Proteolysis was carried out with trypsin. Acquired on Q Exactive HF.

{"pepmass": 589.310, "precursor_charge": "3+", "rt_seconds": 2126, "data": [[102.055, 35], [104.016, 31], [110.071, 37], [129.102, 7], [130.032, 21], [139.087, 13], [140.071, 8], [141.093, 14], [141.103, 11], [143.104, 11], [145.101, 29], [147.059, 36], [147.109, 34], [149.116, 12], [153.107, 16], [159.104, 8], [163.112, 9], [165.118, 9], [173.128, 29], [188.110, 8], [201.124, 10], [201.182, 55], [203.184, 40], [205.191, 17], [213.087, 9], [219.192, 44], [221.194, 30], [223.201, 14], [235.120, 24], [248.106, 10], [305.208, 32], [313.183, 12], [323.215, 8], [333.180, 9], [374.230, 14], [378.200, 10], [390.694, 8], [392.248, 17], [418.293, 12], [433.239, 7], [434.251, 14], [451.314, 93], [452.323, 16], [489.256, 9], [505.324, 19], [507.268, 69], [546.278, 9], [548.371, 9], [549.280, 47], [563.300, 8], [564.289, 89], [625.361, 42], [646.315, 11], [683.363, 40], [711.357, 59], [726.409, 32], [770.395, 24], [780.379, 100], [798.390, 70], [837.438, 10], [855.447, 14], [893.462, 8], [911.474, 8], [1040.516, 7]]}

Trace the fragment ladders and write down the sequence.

For precursor m/z 589.310 and charge 3+: neutral mass 1764.908 Da.

y-ion series, C-terminus onward, starting at 19.018 (water plus a proton):
y1 451.314: +432.296 = K(+304.21)
y(n) 625.361: +174.047 = a gap consistent with S + S
y(n) 726.409: +101.048 = T
y(n) 855.447: +129.038 = E
Delta mass, final y ion to intact peptide (MH+): 910.47 = an unassigned stretch

Starting from a proton (1.007), the b series reads from the N-terminus:
b1 392.248: +391.241 = S with the terminal +304.21
b2 507.268: +115.020 = D
b3 564.289: +57.021 = G
b4 711.357: +147.068 = F
b5 798.390: +87.033 = S
b6 911.474: +113.084 = L/I
b7 1040.516: +129.042 = E
Last b ion to MH+ minus water: 707.39 = an unassigned stretch

Putting the steps together: [+304.2054]-SDGFSLET<174.047>K[+304.2054]. This is not a full sequence. L = Leu or Ile.

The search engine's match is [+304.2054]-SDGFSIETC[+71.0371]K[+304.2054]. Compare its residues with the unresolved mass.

The gap of 174.047 is C[+71.0371], calculated 174.046.
Total: 1764.918 Da calculated, 1764.908 Da from the precursor.

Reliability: 90%
Labelled peaks:
- y1, 451.31
- y2, 625.36
- y2^2, 313.18
- y3, 726.41
- y4, 855.45
- b1, 392.25
- b2, 507.27
- b3, 564.29
- b4, 711.36
- b5, 798.39
- b6, 911.47
- b7, 1040.52
- y4-H2O, 837.44
- b2-H2O, 489.26
- b3-H2O, 546.28
- b5-H2O, 780.38
- b6-H2O, 893.46
- a4, 683.36
- a5, 770.40
- internal SI-CO, 173.13
- internal SI, 201.12
- imm E, 102.06
- whole tag, 305.21